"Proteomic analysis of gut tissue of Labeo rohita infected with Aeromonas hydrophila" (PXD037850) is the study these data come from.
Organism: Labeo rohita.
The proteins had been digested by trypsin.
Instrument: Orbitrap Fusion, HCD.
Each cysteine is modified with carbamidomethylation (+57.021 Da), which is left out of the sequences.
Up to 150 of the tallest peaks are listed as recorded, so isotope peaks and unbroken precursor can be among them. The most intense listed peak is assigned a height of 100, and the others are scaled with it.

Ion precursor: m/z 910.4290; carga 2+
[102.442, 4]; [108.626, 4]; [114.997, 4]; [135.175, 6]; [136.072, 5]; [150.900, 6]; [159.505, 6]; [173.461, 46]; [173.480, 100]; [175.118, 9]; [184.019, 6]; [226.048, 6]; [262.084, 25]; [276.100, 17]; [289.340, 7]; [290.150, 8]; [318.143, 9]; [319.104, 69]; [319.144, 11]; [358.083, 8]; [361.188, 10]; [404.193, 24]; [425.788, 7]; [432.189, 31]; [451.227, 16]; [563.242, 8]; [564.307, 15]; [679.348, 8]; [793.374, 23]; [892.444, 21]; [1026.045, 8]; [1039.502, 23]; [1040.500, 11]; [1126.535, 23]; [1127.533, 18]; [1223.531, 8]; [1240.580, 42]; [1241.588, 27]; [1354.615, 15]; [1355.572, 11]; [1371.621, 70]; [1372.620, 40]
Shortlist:
1) AMGIMNYFVNDIFER: 0.99
Modifications: none; Theoretical neutral mass: 1818.8433 Da; Precursor mass error: +0.1 ppm; Intensity explained: 16%; Cleavages seen: 7 of 14; Neutral mass: 1818.843 Da
Fragment annotation: Imm-Y (136.072); y1 (175.118); y3 (451.227); y4 (564.307); y5 (679.348); y6 (793.374); y7 (892.444); y8 (1039.502); y8 iso1 (1040.500)